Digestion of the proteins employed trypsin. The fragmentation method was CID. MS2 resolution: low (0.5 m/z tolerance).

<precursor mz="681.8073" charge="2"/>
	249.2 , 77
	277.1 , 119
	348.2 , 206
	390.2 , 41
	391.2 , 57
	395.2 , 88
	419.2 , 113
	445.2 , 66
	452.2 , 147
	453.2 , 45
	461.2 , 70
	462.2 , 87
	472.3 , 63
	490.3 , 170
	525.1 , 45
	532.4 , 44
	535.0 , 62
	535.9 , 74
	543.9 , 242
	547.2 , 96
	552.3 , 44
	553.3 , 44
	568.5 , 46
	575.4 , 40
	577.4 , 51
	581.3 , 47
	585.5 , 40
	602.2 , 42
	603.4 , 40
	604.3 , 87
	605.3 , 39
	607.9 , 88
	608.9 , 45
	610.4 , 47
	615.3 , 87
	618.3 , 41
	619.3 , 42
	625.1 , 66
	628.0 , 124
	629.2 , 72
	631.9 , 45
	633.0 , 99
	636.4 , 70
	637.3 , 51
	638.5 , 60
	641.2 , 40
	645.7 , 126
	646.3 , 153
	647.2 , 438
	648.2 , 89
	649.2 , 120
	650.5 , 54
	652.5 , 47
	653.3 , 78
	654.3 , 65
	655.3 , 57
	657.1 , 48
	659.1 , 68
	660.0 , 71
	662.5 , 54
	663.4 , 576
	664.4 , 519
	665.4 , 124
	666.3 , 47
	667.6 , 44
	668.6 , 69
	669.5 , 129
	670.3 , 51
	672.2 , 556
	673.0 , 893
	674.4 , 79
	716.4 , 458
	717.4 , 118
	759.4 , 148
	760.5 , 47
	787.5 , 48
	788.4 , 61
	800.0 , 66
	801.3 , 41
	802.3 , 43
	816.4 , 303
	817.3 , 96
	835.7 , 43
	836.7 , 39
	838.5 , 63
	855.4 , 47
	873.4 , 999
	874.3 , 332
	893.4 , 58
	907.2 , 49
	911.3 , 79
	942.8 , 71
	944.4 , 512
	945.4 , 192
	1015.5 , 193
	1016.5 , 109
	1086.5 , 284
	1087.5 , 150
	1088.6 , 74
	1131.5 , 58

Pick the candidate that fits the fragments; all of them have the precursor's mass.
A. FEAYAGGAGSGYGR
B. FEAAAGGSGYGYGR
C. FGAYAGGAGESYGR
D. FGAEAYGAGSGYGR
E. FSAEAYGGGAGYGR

Which one? B, FEAAAGGSGYGYGR.

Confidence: 0.99
Fragment assignments:
m/z 249.2: a2
m/z 277.1: b2
m/z 348.2: b3
m/z 391.2: a4
m/z 395.2: y3
m/z 419.2: b4
m/z 452.2: y4
m/z 453.2: y4 iso1
m/z 462.2: a5
m/z 472.3: b5-H2O
m/z 490.3: b5
m/z 543.9: y12++
m/z 547.2: b6
m/z 604.3: b7
m/z 605.3: b7 iso1
m/z 615.3: y5
m/z 673.0: parent-H2O++
m/z 759.4: y7
m/z 760.5: y7 iso1
m/z 816.4: y8
m/z 817.3: y8 iso1
m/z 855.4: y9-H2O
m/z 873.4: y9
m/z 874.3: y9 iso1
m/z 893.4: b10-H2O
m/z 911.3: b10
m/z 944.4: y10
m/z 945.4: y10 iso1
m/z 1015.5: y11
m/z 1016.5: y11 iso1
m/z 1086.5: y12
m/z 1087.5: y12 iso1
m/z 1131.5: b12